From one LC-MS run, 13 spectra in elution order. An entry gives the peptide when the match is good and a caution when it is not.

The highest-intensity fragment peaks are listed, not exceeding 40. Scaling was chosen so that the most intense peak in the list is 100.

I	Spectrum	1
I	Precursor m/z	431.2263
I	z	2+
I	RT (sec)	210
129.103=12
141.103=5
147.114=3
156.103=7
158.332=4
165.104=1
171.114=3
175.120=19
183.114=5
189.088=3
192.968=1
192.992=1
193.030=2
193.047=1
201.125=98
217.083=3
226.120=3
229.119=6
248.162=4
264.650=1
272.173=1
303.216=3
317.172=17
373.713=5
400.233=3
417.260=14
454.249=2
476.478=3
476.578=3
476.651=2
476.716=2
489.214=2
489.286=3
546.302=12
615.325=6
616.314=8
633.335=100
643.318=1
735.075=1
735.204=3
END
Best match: DISENKR 0.85; something else 0.15
Chemical formula: C34H60N12O14
Precursor error: +3.3 ppm
Order not shown by the fragments: none
Annotated peaks: y1+ 175.120 | internal SE-CO 189.088 | a2+ 201.125 | internal SE 217.083 | b2+ 229.119 | y4-H2O++ 264.650 | y2+ 303.216 | y5++ 317.172 | y6++ 373.713 | y3-NH3+ 400.233 | y3+ 417.260 | y4+ 546.302 | y5-H2O+ 615.325 | y5-NH3+ 616.314 | y5+ 633.335

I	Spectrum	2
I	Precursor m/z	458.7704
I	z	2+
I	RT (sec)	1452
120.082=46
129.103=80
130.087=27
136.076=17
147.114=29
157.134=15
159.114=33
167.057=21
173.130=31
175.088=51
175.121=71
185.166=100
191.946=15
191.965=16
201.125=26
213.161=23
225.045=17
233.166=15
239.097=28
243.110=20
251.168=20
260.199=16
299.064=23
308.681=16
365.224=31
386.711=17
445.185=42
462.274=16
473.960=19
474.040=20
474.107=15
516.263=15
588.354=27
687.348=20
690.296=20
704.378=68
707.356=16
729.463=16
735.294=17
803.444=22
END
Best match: LVNQW(+15.99)IK 0.90
Chemical formula: C43H69N11O11
Precursor error: +9.2 ppm
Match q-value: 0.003
Protein match: DNA mismatch repair protein Msh2 (MSH2, P43246)
Order not shown by the fragments: N3-Q4
Annotated peaks: y1-H2O+ 129.103 | y1-NH3+ 130.087 | y1+ 147.114 | a2+ 185.166 | b2+ 213.161 | y2+ 260.199 | internal NQW(+15.99) 445.185 | y3+ 462.274 | y5-NH3+ 687.348 | y5+ 704.378 | y6+ 803.444

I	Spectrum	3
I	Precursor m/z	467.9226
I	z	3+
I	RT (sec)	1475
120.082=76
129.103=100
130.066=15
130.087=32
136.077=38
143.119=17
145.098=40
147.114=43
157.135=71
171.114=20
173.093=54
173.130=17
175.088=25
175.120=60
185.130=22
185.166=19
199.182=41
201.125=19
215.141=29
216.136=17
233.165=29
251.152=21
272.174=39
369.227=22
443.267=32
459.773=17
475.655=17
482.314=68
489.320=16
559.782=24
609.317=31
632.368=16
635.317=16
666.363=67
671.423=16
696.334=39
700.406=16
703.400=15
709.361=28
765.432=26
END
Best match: ALVSEW(+15.99)KEPQAK 0.40; something else 0.60
Annotated peaks: y1-H2O+ 129.103 | y1-NH3+ 130.087 | y1+ 147.114 | a2+ 157.135 | b2+ 185.130 | y2-NH3+ 201.125 | y4+ 443.267 | y9++ 559.782 | y10++ 609.317 | y6+ 700.406

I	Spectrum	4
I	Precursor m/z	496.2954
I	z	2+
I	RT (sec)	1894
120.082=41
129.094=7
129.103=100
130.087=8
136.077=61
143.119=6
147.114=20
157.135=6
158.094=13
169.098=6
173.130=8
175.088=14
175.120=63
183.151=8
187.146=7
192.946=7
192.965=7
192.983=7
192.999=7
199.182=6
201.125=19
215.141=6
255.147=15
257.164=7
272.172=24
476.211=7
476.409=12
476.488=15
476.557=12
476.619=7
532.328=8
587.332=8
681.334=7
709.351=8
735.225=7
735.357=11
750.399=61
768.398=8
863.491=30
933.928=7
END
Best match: KLYLW(+15.99)PR 0.75; something else 0.25
Annotated peaks: immonium Y 136.077 | y1-NH3+ 158.094 | y1+ 175.120 | y2-NH3+ 255.147 | y2+ 272.172 | y4+ 587.332 | y5+ 750.399 | y6+ 863.491

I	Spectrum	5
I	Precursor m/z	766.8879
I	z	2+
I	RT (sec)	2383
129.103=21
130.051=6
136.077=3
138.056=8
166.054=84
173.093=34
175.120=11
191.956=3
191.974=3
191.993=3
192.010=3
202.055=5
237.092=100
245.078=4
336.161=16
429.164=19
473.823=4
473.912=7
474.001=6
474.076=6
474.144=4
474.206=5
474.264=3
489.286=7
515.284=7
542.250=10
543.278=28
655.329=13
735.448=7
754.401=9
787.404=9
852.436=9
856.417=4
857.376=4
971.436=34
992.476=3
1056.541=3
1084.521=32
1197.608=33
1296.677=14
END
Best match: KVDEAPSEDLLVAM(+15.99) 0.99
Chemical formula: C65H109N15O25S
Precursor error: +11.3 ppm
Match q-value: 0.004
Protein match: Structure-specific endonuclease subunit SLX4 (SLX4, Q8IY92)
Order not shown by the fragments: K1-A5, P6-E8
Annotated peaks: y1+ 166.054 | y2-CH4SO+ 173.093 | y2+ 237.092 | internal DE 245.078 | y3+ 336.161 | internal PSED 429.164 | a5+ 515.284 | internal PSEDL 542.250 | b5+ 543.278 | b8+ 856.417 | b9+ 971.436 | b10+ 1084.521 | b11+ 1197.608 | b12+ 1296.677

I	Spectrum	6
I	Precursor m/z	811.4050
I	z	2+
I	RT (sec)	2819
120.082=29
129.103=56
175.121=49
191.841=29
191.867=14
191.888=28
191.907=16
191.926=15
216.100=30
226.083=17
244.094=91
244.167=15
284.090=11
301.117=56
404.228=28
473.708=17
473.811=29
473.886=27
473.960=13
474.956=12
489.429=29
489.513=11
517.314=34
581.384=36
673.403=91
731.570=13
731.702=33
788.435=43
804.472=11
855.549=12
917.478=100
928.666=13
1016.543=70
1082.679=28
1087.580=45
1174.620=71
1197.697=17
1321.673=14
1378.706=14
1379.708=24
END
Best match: NEGFSAVEDGVLTQR 0.99
Chemical formula: C68H108N20O26
Precursor error: +13.0 ppm
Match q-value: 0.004
Protein match: Structure-specific endonuclease subunit SLX4 (SLX4, Q8IY92)
Order not shown by the fragments: N1-E2, G10-V11, T13-Q14
Annotated peaks: immonium F 120.082 | y1+ 175.121 | a2+ 216.100 | b2-H2O+ 226.083 | b2+ 244.094 | b3-NH3+ 284.090 | b3+ 301.117 | y3+ 404.228 | y4+ 517.314 | y6+ 673.403 | y7+ 788.435 | y8+ 917.478 | y9+ 1016.543 | y10+ 1087.580 | y11+ 1174.620 | y12+ 1321.673 | y13+ 1378.706

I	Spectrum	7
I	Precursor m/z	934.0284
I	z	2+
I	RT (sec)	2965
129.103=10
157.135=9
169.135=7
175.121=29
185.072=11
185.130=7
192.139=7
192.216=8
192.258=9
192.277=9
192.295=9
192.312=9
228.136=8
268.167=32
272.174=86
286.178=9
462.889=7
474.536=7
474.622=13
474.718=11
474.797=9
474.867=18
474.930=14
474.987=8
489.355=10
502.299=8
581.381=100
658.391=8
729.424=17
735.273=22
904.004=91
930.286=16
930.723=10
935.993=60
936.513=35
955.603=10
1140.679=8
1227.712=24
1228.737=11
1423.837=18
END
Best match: LEGGSPVSGQLLAGVQVQK 0.90
Chemical formula: C81H139N23O27
Precursor error: +11.3 ppm
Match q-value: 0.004
Protein match: Structure-specific endonuclease subunit SLX4 (SLX4, Q8IY92)
Order not shown by the fragments: L1-S5, P6-V7, G9-Q10, G14-V15, Q16-K19
Annotated peaks: y1-H2O+ 129.103 | y4+ 502.299 | y6+ 658.391 | y7+ 729.424 | y9+ 955.603 | y11+ 1140.679 | y12+ 1227.712 | y14+ 1423.837

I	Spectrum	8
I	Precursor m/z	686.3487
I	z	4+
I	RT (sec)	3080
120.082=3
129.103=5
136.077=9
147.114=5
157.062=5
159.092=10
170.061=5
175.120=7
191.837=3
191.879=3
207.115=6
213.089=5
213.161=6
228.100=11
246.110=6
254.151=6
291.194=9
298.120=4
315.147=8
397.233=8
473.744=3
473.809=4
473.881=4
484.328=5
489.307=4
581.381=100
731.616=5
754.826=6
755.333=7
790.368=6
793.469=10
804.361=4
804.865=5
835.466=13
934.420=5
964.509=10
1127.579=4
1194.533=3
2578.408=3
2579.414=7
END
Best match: WQASEPAHSVN(+0.98)GEGGVLASAPDPPVLR 0.75; something else 0.25
Annotated peaks: immonium W 159.092 | y1+ 175.120 | internal PD 213.089 | internal VL 213.161 | y5++ 291.194 | b2-NH3+ 298.120 | b2+ 315.147 | y7++ 397.233 | y4+ 484.328 | y5+ 581.381 | b15++ 754.826 | b15++ isotope 755.333 | y7+ 793.469 | b16++ 804.361 | b16++ isotope 804.865

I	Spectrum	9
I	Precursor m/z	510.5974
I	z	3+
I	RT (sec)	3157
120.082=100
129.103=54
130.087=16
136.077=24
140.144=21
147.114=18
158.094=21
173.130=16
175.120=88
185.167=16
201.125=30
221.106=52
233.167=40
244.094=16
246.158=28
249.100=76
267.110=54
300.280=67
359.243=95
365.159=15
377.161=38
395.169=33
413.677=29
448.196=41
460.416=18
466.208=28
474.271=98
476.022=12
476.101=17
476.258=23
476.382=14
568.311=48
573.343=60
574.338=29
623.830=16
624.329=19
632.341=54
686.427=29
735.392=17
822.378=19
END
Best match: EHQALQDLVDLAR with a sodium ion in place of a proton (+21.982 Da); the site is not settled 0.90
Protein match: Structure-specific endonuclease subunit SLX4 (SLX4, Q8IY92)
Annotated peaks: y1-NH3+ 158.094 | y1+ 175.120 | y2+ 246.158 | b2-H2O+ 249.100 | b2+ 267.110 | y3+ 359.243 | b3-H2O+ 377.161 | b3+ 395.169 | b7-H2O++ 413.677 | b4-H2O+ 448.196 | b4+ 466.208 | y4+ 474.271 | y10++ 568.311 | y5+ 573.343 | y11-NH3++ 623.830 | y11-NH3++ isotope 624.329 | y11++ 632.341 | y6+ 686.427

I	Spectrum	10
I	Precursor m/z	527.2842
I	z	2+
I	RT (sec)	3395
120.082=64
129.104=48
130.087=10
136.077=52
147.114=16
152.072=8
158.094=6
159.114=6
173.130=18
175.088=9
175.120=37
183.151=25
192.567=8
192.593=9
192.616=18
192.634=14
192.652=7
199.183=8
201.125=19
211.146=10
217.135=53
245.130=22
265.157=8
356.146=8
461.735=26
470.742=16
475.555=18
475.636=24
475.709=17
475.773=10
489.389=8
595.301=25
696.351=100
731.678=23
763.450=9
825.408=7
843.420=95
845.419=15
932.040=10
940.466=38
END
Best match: IPFTFW(+15.99)AR 0.70; something else 0.30
Annotated peaks: immonium F 120.082 | y1-NH3+ 158.094 | y1+ 175.120 | a2+ 183.151 | b2+ 211.146 | internal PF-CO 217.135 | internal PF 245.130 | y7-H2O++ 461.735 | y7++ 470.742 | y4+ 595.301 | y5+ 696.351 | y6-H2O+ 825.408 | y6+ 843.420 | y7+ 940.466

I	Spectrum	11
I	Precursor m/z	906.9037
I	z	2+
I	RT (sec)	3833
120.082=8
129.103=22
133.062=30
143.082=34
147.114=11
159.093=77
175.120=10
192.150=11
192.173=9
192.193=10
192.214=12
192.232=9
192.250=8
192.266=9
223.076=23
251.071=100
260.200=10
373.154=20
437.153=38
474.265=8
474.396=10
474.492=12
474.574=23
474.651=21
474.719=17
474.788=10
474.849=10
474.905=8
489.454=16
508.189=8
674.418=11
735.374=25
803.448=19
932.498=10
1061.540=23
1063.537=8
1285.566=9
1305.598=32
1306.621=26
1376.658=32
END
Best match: SM(+31.99)WADEEEEAETLLK 0.85; something else 0.15
Chemical formula: C76H117N17O32S
Precursor error: +8.7 ppm
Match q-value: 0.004
Protein match: Structure-specific endonuclease subunit SLX4 (SLX4, Q8IY92)
Order not shown by the fragments: S1-M2, D5-E6, A10-L13
Annotated peaks: y1-H2O+ 129.103 | y1+ 147.114 | immonium W 159.093 | a2+ 223.076 | b2+ 251.071 | y2+ 260.200 | internal WAD 373.154 | b3+ 437.153 | b4+ 508.189 | y6+ 674.418 | y7+ 803.448 | y8+ 932.498 | y9+ 1061.540 | y11+ 1305.598 | y12+ 1376.658

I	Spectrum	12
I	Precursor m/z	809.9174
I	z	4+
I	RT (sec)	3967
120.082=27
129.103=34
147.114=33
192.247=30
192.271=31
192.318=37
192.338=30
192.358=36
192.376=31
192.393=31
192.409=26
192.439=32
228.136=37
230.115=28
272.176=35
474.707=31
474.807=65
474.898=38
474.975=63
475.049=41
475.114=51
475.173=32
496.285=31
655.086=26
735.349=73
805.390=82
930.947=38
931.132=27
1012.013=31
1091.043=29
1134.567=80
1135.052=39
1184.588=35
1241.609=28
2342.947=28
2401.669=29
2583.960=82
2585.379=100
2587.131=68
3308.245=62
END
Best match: INTQWLLTSGTTEANAW(+15.99)KSTLVGHDTFTK 0.30; something else 0.70
Annotated peaks: immonium F 120.082 | y1-H2O+ 129.103 | y1+ 147.114 | b2+ 228.136 | y4+ 496.285 | y7+ 805.390 | y22++ 1184.588

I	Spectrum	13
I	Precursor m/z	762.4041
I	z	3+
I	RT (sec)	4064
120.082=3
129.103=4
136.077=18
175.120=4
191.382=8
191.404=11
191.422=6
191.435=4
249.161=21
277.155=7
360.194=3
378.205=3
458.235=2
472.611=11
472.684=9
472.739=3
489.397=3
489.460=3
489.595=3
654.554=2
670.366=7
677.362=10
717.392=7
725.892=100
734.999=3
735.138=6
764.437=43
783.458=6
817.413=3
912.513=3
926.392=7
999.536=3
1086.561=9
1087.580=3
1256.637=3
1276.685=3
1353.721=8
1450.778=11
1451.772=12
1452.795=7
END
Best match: LYTADTGLPPGLSSELSSLAHR 0.90
Chemical formula: C100H161N27O34
Precursor error: +9.0 ppm
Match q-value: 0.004
Protein match: Structure-specific endonuclease subunit SLX4 (SLX4, Q8IY92)
Order not shown by the fragments: L1-Y2, A4-L8, P10-G11, L12-S13, S17-H21
Annotated peaks: immonium Y 136.077 | y1+ 175.120 | a2+ 249.161 | b2+ 277.155 | b3-H2O+ 360.194 | b3+ 378.205 | y6+ 670.366 | y13++ 677.362 | y14-NH3++ 717.392 | y14++ 725.892 | y7+ 783.458 | b8-H2O+ 817.413 | y8+ 912.513 | y9+ 999.536 | b11+ 1086.561 | y13+ 1353.721 | y14+ 1450.778 | y14+ isotope 1451.772

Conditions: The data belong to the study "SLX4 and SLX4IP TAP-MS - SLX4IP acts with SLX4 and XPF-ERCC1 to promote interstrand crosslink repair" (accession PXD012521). This one is from Homo sapiens. Sample details: strain: HEK293T; material: cells; treatment: untreated; extract: tandem affinity purification (streptavidin and S-protein beads). Digestion protease: trypsin. Spectra were recorded on Q Exactive using HCD fragmentation.